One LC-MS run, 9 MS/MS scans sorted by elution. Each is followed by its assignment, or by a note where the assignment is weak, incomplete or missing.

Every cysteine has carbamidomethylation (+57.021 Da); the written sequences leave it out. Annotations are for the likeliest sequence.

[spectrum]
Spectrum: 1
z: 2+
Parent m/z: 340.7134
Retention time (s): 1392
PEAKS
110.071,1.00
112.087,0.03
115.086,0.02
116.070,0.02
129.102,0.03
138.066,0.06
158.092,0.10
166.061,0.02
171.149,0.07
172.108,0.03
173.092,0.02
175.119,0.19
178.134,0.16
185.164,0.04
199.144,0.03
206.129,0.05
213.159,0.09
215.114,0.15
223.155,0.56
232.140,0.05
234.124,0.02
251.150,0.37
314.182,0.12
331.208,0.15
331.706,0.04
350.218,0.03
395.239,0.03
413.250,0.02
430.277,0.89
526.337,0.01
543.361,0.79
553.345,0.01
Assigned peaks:
175.119,y1 +R
232.140,y2 +G
331.208,y3 +V
430.277,y4 +V
543.361,y5 +L
251.150,b2 +HL
350.218,b3 +V
158.092,y1-NH3
215.114,y2-NH3
314.182,y3-NH3
413.250,y4-NH3
526.337,y5-NH3
223.155,a2
331.706,parent-H2O^2+
171.149,internal VV-CO
185.164,internal LV-CO
199.144,internal VV
213.159,internal LV
110.071,immonium H
112.087,immonium R-NH3
Candidate sequences:
- HLVVGR, probability 99%
Share of listed intensity explained: 91%
Residues whose order the peaks leave open: none

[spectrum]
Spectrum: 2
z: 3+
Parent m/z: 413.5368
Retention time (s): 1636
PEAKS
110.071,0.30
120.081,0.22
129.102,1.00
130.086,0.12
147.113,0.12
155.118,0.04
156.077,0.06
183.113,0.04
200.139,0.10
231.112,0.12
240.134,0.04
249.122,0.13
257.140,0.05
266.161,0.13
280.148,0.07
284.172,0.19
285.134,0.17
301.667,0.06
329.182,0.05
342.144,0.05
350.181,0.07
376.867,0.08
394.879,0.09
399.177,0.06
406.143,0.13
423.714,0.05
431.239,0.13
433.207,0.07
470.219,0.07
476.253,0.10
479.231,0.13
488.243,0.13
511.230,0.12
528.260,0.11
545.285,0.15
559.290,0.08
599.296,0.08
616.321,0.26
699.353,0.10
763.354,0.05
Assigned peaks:
147.113,y1 +K
284.172,y2 +H
431.239,y3 +F
545.285,y4 +N
616.321,y5 +A
763.354,y6 +M(ox)
200.139,b2 +AK
329.182,b3 +E
476.253,b4 +F
129.102,y1-H2O
130.086,y1-NH3
266.161,y2-H2O
528.260,y4-NH3
599.296,y5-NH3
699.353,y6-CH4SO
511.230,y8-H2O^2+
183.113,b2-NH3
559.290,b5-CH4SO
257.140,internal FH-CO
285.134,internal FH
399.177,internal NFH
110.071,immonium H
120.081,immonium F
Candidate sequences:
- AKEFM(ox)ANFHK, probability 99%
Share of listed intensity explained: 73%
Residues whose order the peaks leave open: A1-K2

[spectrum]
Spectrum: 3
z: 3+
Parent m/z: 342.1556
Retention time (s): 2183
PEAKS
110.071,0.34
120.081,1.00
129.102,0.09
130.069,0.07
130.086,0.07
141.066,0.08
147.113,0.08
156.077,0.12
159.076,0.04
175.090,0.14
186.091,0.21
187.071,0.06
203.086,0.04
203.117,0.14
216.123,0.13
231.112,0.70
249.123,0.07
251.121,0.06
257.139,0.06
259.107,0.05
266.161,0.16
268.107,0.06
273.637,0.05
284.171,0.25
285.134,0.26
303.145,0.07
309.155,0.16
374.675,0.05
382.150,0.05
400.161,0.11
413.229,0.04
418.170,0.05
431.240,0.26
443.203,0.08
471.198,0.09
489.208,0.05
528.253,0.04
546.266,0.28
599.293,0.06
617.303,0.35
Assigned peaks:
147.113,y1 +K
284.171,y2 +H
431.240,y3 +F
216.123,y3^2+
546.266,y4 +N(deam)
273.637,y4^2+
617.303,y5 +A
309.155,y5^2+
374.675,y6^2+ +M
129.102,y1-H2O
130.086,y1-NH3
266.161,y2-H2O
413.229,y3-H2O
528.253,y4-H2O
259.107,b2-H2O
249.123,a2
159.076,internal AN(deam)-CO
175.090,internal MA-CO
187.071,internal AN(deam)
203.086,internal MA
257.139,internal FH-CO
285.134,internal FH
400.161,internal N(deam)FH
471.198,internal AN(deam)FH
110.071,immonium H
120.081,immonium F
Candidate sequences:
- EFMAN(deam)FHK, probability 99%
Share of listed intensity explained: 70%
Residues whose order the peaks leave open: E1-F2

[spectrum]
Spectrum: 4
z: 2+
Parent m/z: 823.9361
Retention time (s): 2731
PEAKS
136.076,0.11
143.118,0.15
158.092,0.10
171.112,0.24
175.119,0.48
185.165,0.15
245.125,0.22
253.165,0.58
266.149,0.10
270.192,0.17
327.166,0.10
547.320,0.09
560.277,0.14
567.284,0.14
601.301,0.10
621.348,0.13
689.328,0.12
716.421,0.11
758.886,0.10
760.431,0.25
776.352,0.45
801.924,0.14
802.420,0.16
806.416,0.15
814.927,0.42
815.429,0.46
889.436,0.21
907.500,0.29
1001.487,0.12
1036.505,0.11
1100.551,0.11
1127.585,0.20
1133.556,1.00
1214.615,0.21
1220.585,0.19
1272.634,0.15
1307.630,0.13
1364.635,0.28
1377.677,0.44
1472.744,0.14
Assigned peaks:
175.119,y1 +R
547.320,y5
760.431,y8 +GGV
907.500,y9 +F
1127.585,y11 +GY
1214.615,y12 +S
1377.677,y13 +Y
270.192,b2 +LR
1001.487,b9
1100.551,b10 +V
601.301,b11^2+ +T
1272.634,b12 +A
1472.744,b14 +LS
158.092,y1-NH3
245.125,y2-NH3
758.886,y14-NH3^2+
253.165,b2-NH3
560.277,b5-NH3
814.927,parent-H2O^2+
815.429,parent-NH3^2+
136.076,immonium Y
Candidate sequences:
- LRYSGYFGGVTALSR, probability 99%
Share of listed intensity explained: 55%
Residues whose order the peaks leave open: L1-R2, G5-Y6, L13-S14

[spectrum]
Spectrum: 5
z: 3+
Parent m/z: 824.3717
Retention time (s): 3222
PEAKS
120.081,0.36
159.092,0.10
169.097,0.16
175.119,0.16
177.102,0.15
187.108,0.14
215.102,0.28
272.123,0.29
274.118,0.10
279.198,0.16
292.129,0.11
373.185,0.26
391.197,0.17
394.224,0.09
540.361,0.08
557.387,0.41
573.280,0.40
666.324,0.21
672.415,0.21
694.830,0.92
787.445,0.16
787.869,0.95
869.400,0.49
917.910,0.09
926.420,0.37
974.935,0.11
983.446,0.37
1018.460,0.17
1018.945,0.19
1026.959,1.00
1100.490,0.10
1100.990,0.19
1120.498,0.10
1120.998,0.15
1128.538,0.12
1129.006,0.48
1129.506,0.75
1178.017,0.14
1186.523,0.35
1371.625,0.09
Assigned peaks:
175.119,y1 +R
557.387,y4 +LRL
279.198,y4^2+
672.415,y5 +D
787.445,y6 +D
394.224,y6^2+
573.280,y10^2+
666.324,y11^2+ +W
694.830,y12^2+ +G
787.869,y13^2+ +W
869.400,y14^2+ +Y
926.420,y15^2+ +N
983.446,y16^2+ +N
1026.959,y17^2+ +S
1100.490,y18^2+ +F
1129.006,y19^2+ +G
1186.523,y20^2+ +N(deam)
215.102,b2 +VN(deam)
272.123,b3 +G
540.361,y4-NH3
1371.625,y12-NH3
917.910,y15-NH3^2+
974.935,y16-NH3^2+
1120.498,y19-NH3^2+
187.108,a2
274.118,internal GFS-H2O
292.129,internal GFS
120.081,immonium F
159.092,immonium W
1100.990,y18^2+ 13C
1120.998,y19-NH3^2+ 13C
1129.506,y19^2+ 13C
Candidate sequences:
- VN(deam)GFSNNYWGWGGEDDDLRLR, probability 99%
Share of listed intensity explained: 88%
Residues whose order the peaks leave open: G12-D15, L18-L20

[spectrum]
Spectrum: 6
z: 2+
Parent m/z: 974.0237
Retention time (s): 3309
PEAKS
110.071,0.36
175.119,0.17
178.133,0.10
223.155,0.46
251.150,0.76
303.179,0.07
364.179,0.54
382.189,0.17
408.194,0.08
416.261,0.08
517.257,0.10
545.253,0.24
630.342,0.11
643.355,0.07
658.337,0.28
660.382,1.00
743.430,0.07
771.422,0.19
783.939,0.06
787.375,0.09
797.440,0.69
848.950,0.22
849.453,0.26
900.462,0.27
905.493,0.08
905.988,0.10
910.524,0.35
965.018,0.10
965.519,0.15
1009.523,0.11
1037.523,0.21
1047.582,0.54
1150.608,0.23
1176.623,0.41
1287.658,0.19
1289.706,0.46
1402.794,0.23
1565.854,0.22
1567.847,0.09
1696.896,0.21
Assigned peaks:
175.119,y1 +R
303.179,y2 +Q
416.261,y3 +L
660.382,y5 +PF
797.440,y6 +H
910.524,y7 +L
1047.582,y8 +H
1176.623,y9 +E
1289.706,y10 +L
1402.794,y11 +L
1565.854,y12 +Y
1696.896,y13 +M
848.950,y13^2+
905.493,y14^2+ +L
251.150,b2 +HL
382.189,b3 +M
545.253,b4 +Y
658.337,b5 +L
771.422,b6 +L
900.462,b7 +E
1037.523,b8 +H
1150.608,b9 +L
1287.658,b10 +H
643.355,y5-NH3
364.179,b3-H2O
223.155,a2
517.257,a4
630.342,a5
743.430,a6
1009.523,a8
965.018,parent-H2O^2+
408.194,internal LMY
110.071,immonium H
849.453,y13^2+ 13C
905.988,y14^2+ 13C
965.519,parent-H2O^2+ 13C
Candidate sequences:
- HLMYLLEHLHPFLQR, probability 99%
Share of listed intensity explained: 97%
Residues whose order the peaks leave open: P11-F12

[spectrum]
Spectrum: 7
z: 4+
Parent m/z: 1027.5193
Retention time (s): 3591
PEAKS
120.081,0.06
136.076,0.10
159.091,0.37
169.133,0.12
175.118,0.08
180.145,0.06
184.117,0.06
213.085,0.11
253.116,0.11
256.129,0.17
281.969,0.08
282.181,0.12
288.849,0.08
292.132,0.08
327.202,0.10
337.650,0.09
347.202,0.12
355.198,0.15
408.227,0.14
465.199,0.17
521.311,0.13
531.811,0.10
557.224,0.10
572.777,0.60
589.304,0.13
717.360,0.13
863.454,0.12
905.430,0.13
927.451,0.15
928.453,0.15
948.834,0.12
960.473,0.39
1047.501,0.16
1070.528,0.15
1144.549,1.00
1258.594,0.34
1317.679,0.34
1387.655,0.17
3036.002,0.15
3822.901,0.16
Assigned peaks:
175.118,y1 +R
347.202,y3 +TA
589.304,y5 +NQ
717.360,y6 +Q
960.473,y8 +GW
1047.501,y9 +S
1144.549,y10 +P
572.777,y10^2+
1258.594,y11 +N
927.451,y16^2+
256.129,b3 +SAP
355.198,b4 +V
1317.679,b14
863.454,b9-H2O
327.202,a4
282.181,internal PLA
408.227,internal PPNV
521.311,internal PPNVL
159.091,immonium W
Candidate sequences:
- SAPVPVTTQNPPGAPPNVLWQTPLAWQNPSGWQNQTAR isolated at M+1, probability 65%
- SAPVPVTTQNPPGAPPNVLWQ(deam)TPLAWQNPSGWQNQTAR, probability 10%
- SAPVPVTTQNPPGAPPN(deam)VLWQTPLAWQNPSGWQNQTAR, probability 5%

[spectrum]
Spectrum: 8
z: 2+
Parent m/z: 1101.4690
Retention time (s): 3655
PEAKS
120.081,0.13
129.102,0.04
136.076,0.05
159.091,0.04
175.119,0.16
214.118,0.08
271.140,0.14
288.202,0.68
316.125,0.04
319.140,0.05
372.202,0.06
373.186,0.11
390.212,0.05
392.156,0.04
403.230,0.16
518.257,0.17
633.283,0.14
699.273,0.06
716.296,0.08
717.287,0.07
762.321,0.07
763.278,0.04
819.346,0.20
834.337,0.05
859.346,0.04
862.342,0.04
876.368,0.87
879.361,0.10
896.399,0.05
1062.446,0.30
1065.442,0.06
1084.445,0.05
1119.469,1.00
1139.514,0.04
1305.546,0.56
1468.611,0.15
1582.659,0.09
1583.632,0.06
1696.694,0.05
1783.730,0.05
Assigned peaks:
175.119,y1 +R
288.202,y2 +L
403.230,y3 +D
518.257,y4 +D
633.283,y5 +D
762.321,y6 +E
819.346,y7 +G
876.368,y8 +G
1062.446,y9 +W
1119.469,y10 +G
1305.546,y11 +W
1468.611,y12 +Y
1582.659,y13 +N
1696.694,y14 +N
1783.730,y15 +S
214.118,b2 +VN
271.140,b3 +G
859.346,y8-NH3
716.296,b7-NH3
879.361,b8-NH3
1065.442,b9-NH3
316.125,internal SNN
319.140,internal NGF
392.156,internal NNY
120.081,immonium F
136.076,immonium Y
159.091,immonium W
Candidate sequences:
- VNGFSNNYWGWGGEDDDLR isolated at M+1, probability 90%
Share of listed intensity explained: 88%
Residues whose order the peaks leave open: V1-N2

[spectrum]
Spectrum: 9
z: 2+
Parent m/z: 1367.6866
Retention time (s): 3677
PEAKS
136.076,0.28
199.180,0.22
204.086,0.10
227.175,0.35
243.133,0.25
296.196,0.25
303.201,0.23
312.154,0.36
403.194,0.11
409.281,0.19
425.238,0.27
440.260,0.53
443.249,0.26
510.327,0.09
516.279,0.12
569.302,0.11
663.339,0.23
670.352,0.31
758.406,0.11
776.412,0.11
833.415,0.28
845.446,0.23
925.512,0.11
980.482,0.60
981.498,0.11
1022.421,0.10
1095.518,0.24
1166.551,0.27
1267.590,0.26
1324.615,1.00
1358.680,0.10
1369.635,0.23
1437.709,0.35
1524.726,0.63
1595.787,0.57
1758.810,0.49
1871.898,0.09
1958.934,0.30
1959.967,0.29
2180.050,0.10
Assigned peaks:
303.201,y3 +GVK
440.260,y4 +H
569.302,y5 +E
670.352,y6 +T
833.415,y7 +Y
980.482,y8 +F
1095.518,y9 +D
1166.551,y10 +A
1267.590,y11 +T
1324.615,y12 +G
1437.709,y13 +L
1524.726,y14 +S
1595.787,y15 +A
1758.810,y16 +Y
1871.898,y17 +L
1958.934,y18 +S
227.175,b2 +LL
443.249,b4 +ES
776.412,b7 +LGY
425.238,b4-H2O
758.406,b7-H2O
845.446,b8-H2O
199.180,a2
1358.680,parent-H2O^2+
243.133,internal LE
136.076,immonium Y
Candidate sequences:
- LLESLGYSLYASLGTADFYTEHGVK, probability 99%
Share of listed intensity explained: 78%
Residues whose order the peaks leave open: E3-S4, L5-Y7, G23-K25

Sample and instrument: The sample was sourced from Homo sapiens. Proteolysis was carried out with trypsin. The peptide ions were fragmented by HCD.